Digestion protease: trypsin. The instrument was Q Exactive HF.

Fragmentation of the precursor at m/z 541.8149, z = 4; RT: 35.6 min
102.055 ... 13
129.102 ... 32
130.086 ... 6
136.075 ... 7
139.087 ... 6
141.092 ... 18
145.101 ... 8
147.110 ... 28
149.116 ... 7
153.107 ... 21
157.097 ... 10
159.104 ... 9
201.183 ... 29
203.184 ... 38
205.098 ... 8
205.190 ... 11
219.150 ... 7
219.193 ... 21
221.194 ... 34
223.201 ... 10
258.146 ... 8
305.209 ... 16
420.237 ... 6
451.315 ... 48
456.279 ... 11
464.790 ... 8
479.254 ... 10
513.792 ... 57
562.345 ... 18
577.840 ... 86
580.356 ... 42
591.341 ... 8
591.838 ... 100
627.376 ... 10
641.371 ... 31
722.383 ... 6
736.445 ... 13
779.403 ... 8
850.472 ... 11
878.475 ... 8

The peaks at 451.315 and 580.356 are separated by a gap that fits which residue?
The match is glutamate (E): gap 129.041, residue mass 129.043.

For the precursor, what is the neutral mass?
First m/z − 1.00728, then × 4: 2163.230 Da.

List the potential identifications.
[iTRAQ8plex]-C[Propionamide]K[iTRAQ8plex]DGVVFGVEK[iTRAQ8plex] [strong, 90%]

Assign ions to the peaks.
451.315 y1; 580.356 y2; 736.445 y4; 479.254 b1; 456.279 b2^2+; 513.792 b3^2+; 591.838 b5^2+; 641.371 b6^2+; 562.345 y2-H2O; 129.102 GV-CO internal; 157.097 GV internal; 205.098 FG internal; 102.055 immonium E; 305.209 whole tag

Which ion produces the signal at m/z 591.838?
Peak m/z 591.838 -> b5^2+: the first 5 residues (CKDGV), charge 2+.

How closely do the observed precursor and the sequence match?
The error is -8.5 ppm, given a calculated m/z of 541.8195.

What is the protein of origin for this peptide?
Proteasome subunit alpha type (PSMA3, A0A452EWR7), residues 42 to 52.